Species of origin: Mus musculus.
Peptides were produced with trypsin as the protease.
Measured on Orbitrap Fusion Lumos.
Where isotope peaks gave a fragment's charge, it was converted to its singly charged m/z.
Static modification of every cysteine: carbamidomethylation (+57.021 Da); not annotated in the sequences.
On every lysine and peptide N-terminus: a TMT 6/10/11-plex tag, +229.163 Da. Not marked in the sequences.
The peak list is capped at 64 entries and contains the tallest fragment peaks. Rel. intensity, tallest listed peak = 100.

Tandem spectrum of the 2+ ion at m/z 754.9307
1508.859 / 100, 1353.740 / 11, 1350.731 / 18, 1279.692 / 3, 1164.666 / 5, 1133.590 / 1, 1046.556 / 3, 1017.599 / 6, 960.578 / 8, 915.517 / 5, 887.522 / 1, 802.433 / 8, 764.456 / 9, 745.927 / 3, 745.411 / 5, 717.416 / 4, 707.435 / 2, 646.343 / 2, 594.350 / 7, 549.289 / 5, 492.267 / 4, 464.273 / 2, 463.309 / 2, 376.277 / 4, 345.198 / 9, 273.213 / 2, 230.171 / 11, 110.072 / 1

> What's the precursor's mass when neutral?
Evaluating 2 × (m/z − 1.00728) gives 1507.847 Da.

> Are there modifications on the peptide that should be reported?
No, none to report.

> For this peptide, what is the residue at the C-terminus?
Lysine, symbol K.

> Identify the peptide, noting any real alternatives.
DFGPVGIMSK - 99%

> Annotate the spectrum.
376.277 y1; 463.309 y2; 594.350 y3; 707.435 y4; 764.456 y5; 960.578 y7; 1017.599 y8; 1164.666 y9; 345.198 b1; 492.267 b2; 549.289 b3; 646.343 b4; 745.411 b5; 802.433 b6; 915.517 b7; 1046.556 b8; 1133.590 b9; 464.273 a2; 717.416 a5; 887.522 a7; 745.927 p-H2O^2+; 1508.859 p; 230.171 tag ion

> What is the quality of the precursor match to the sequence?
Error -0.4 ppm vs. calculated m/z 754.9310.